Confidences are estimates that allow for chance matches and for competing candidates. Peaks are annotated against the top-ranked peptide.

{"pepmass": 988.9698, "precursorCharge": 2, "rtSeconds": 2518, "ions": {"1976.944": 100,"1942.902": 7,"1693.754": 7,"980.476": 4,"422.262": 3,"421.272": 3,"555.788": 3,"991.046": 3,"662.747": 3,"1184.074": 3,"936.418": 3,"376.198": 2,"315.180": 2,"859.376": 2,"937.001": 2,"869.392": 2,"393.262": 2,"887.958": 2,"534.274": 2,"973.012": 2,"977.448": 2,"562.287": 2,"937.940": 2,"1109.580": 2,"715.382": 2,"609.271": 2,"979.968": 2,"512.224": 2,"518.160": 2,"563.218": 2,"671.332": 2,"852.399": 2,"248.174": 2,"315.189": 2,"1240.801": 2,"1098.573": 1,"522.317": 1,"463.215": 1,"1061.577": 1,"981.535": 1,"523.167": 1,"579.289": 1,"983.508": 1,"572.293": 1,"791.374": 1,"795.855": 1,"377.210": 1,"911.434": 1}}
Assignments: y3 377.210; y7 869.392; y14 1693.754; b8-18 791.374; b9-18 977.448; precursor-18(2+) 979.968; precursor-18(2+) 13C 980.476
Hits:
1. AVLHEDGSWLVDDYETK (confidence 0.60)

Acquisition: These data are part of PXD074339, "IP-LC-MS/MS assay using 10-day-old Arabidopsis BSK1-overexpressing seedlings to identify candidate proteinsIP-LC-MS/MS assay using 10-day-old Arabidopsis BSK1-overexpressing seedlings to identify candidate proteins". Species sampled: Arabidopsis thaliana. Experimental condition: material: seedlings; time: 10 days; extract: anti-GFP immunoprecipitation. Proteins were digested with trypsin. Spectra were recorded on timsTOF Pro using CID fragmentation.